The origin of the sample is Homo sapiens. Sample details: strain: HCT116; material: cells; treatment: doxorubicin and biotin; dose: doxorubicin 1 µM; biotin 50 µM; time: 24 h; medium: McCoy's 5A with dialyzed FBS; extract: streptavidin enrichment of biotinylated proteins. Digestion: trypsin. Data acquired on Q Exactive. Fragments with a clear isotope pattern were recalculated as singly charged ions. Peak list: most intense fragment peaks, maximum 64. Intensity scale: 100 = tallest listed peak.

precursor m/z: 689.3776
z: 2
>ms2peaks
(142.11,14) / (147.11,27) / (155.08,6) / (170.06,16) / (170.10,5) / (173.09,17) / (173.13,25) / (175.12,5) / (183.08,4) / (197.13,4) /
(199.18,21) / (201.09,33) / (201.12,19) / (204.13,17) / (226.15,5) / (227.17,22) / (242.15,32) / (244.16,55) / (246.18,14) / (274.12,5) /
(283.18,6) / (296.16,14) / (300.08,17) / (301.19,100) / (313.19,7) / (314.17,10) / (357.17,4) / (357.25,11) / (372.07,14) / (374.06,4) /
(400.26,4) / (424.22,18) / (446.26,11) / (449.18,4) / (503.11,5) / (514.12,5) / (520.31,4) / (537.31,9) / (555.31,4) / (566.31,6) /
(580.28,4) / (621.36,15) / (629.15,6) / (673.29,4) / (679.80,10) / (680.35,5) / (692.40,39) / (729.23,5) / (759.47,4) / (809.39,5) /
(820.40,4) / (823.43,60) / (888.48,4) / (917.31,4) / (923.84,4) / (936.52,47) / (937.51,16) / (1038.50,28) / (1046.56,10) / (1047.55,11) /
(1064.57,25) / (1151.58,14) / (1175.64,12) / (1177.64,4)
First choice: EALQLMATYLPK, 99%
PTMs: none
Formula: C63H104N14O18S
Theoretical neutral mass: 1376.7374 Da
Intensity explained: 48%
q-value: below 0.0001
Organism: Homo sapiens
Precursor neutral mass: 1376.741 Da
Annotation:
y1	147.11
a2	173.09
b2-H2O	183.08
b2	201.09
y2-H2O	226.15
internal-LQ	242.15
y2	244.16
b3-H2O	296.16
internal-ALQ	313.19
b3	314.17
y3	357.25
b4-H2O	424.22
y4	520.31
b5-H2O	537.31
b5	555.31
y5	621.36
y6	692.40
y7	823.43
y8	936.52
y9-H2O	1046.56
y9-NH3	1047.55
y9	1064.57